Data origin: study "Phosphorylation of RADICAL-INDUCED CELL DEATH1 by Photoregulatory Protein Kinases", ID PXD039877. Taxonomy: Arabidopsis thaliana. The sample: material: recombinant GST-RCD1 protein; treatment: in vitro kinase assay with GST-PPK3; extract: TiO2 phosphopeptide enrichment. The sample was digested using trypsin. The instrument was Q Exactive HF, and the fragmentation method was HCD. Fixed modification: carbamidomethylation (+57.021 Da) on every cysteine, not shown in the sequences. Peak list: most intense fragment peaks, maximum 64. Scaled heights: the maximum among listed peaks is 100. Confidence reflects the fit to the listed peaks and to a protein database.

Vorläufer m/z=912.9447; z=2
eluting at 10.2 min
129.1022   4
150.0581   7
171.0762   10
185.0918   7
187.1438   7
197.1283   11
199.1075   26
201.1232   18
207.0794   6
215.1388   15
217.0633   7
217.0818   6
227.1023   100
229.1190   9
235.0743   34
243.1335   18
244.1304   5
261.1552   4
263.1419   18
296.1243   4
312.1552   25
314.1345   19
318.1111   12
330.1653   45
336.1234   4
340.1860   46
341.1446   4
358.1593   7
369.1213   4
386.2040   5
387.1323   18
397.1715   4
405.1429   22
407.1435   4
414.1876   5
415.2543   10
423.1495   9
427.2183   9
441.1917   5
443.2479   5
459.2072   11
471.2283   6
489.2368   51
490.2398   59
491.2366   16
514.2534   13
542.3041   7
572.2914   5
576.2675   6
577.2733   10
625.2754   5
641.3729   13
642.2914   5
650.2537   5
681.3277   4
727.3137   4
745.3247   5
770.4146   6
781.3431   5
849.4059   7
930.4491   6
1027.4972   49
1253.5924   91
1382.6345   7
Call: LTDLEPEPCEVRPAAGA (99%)
Molecular formula: C77H125N21O28S
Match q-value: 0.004
Measured neutral mass: 1823.875 Da
Order not shown by the fragments: L1-T2, P6-E7, P13-A17
Matched peaks: [(386.2040, "y5"), (542.3041, "y6 +R"), (641.3729, "y7 +V"), (770.4146, "y8 +E"), (930.4491, "y9 +C"), (1027.4972, "y10 +P"), (514.2534, "y10 2+"), (1253.5924, "y12 +PE"), (1382.6345, "y13 +E"), (215.1388, "b2 +LT"), (330.1653, "b3 +D"), (443.2479, "b4 +L"), (572.2914, "b5 +E"), (197.1283, "b2-H2O"), (312.1552, "b3-H2O"), (187.1438, "a2"), (415.2543, "a4"), (340.1860, "internal LEP"), (358.1593, "internal DLE"), (369.1213, "internal EPC-H2O"), (387.1323, "internal EPC"), (459.2072, "internal TDLE")]